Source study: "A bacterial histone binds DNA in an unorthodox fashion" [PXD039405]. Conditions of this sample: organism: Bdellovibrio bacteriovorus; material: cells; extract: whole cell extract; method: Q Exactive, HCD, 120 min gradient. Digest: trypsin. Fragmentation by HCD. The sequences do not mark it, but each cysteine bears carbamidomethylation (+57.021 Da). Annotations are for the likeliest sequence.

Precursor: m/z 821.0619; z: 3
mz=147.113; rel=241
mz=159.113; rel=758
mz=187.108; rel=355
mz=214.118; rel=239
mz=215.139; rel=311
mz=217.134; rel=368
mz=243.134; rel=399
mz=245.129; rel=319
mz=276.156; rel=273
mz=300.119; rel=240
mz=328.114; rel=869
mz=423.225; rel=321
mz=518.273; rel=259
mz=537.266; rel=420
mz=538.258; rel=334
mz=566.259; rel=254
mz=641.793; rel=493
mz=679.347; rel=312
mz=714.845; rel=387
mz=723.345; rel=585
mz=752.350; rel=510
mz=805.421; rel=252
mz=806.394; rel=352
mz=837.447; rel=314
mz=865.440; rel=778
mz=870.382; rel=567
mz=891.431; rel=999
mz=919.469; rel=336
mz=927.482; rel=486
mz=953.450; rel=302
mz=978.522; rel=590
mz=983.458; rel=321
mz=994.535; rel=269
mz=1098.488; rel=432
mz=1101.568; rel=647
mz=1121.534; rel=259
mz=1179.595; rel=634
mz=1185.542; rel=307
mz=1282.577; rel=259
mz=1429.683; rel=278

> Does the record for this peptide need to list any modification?
Yes, specifically oxidation on M17.

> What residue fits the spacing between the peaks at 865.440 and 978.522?
Difference 113.082, in line with leucine or isoleucine (L/I) (residue mass 113.084).

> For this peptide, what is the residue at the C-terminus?
Lysine (K)

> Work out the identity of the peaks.
147.113 [y1 +K], 276.156 [y2 +E], 423.225 [y3 +F], 537.266 [y4 +N], 723.345 [y5 +W], 870.382 [y6 +M(ox)], 983.458 [y7 +I], 1098.488 [y8 +D], 1185.542 [y9 +S], 1282.577 [y10 +P], 641.793 [y10 2+], 187.108 [b2 +SV], 752.350 [b7], 865.440 [b8 +L], 978.522 [b9 +L], 1179.595 [b12 +SGG], 919.469 [y7-CH4SO], 159.113 [a2], 837.447 [a8], 215.139 [int LE-CO], 243.134 [int LE], 300.119 [int PSD]

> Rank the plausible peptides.
SVLEEHGLLSGGPSDIM(ox)WNFEK, 99%

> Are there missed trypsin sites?
There are none.

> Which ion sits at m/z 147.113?
You are looking at y1 at m/z 147.113, which corresponds to the last residue (K), charge 1+.